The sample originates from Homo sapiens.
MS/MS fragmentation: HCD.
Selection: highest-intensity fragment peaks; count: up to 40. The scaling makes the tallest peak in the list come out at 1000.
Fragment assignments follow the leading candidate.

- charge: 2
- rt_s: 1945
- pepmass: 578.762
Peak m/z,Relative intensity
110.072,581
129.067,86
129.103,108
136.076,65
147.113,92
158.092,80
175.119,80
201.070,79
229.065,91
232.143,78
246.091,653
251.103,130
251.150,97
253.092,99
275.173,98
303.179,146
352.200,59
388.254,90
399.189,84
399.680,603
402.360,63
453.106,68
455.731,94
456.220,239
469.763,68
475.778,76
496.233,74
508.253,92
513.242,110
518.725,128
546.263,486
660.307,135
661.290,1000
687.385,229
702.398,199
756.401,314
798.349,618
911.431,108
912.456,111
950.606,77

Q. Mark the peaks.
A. 175.119 is y1 +R, 232.143 is y2 +G, 303.179 is y3 +A, 546.263 is y5 +NE, 661.290 is y6 +N[Deamidated], 798.349 is y7 +H, 399.680 is y7++, 911.431 is y8 +L, 456.220 is y8++, 513.242 is y9++ +N, 246.091 is b2 +MN, 496.233 is b4 +LH, 158.092 is y1-NH3, 229.065 is b2-NH3, 129.067 is int(AG), 251.150 is int(LH), 253.092 is int(HN[Deamidated]), 110.072 is H immonium

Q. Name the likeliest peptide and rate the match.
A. MNLHN[Deamidated]NEAGR
ID confidence: 0.98

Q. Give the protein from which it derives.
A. Protein Wnt-7b (WNT7B, P56706), residues 180 to 189; the same sequence is also encoded elsewhere (other genes: 6).